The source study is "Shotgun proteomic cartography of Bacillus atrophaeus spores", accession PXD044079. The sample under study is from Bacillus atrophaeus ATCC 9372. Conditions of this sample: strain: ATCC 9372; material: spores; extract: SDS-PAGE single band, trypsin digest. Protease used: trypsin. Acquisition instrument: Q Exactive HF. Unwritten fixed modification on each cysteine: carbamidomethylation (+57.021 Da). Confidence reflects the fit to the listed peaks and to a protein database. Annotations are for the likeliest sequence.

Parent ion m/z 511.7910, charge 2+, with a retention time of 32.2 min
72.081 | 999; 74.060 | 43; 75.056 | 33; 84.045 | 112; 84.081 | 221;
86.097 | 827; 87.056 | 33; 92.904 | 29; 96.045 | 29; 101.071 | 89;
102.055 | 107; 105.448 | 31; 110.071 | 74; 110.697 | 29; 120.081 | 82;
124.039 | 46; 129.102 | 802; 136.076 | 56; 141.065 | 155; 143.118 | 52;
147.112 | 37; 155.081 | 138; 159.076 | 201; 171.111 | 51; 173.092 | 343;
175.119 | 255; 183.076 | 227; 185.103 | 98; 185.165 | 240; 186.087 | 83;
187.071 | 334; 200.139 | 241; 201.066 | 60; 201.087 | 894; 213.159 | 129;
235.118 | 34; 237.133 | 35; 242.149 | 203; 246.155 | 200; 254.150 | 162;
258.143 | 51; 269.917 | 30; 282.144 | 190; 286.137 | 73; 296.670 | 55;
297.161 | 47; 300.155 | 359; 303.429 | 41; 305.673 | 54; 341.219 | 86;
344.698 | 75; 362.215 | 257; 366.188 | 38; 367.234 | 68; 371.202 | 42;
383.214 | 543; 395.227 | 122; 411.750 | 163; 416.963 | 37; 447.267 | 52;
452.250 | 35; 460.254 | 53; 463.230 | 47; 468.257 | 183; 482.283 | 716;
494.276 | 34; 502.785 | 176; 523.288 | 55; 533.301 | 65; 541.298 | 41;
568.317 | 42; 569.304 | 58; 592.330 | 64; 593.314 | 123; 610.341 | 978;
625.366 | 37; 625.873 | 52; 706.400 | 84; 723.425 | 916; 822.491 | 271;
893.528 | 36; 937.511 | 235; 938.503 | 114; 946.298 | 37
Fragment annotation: 175.119 y1 +R; 246.155 y2 +A; 383.214 y3 +H; 482.283 y4 +V; 610.341 y5 +Q; 305.673 y5²⁺; 723.425 y6 +L; 362.215 y6²⁺; 822.491 y7 +V; 411.750 y7²⁺; 893.528 y8 +A; 447.267 y8²⁺; 201.087 b2 +EA; 300.155 b3 +V; 541.298 b5 +LQ; 366.188 y3-NH3; 593.314 y5-NH3; 297.161 y5-NH3²⁺; 706.400 y6-NH3; 183.076 b2-H2O; 282.144 b3-H2O; 395.227 b4-H2O; 523.288 b5-H2O; 102.055 a1; 173.092 a2; 502.785 precursor-H2O²⁺; 143.118 int(AV-CO); 171.111 int(AV); 185.165 int(VL-CO); 213.159 int(VL); 237.133 int(VH); 242.149 int(LQ); 341.219 int(VLQ); 72.081 imm V; 84.045 imm E-H2O; 86.097 imm L/I; 101.071 imm Q; 110.071 imm H
Top candidate: EAVLQVHAR
How sure: confident
Molecular formula: C44H75N15O13
Theoretical neutral mass: 1021.5669 Da
Explained intensity: 69%
Cleavages seen: 8 of 8
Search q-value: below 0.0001
Measured neutral mass: 1021.567 Da
Stretches of unproven order: none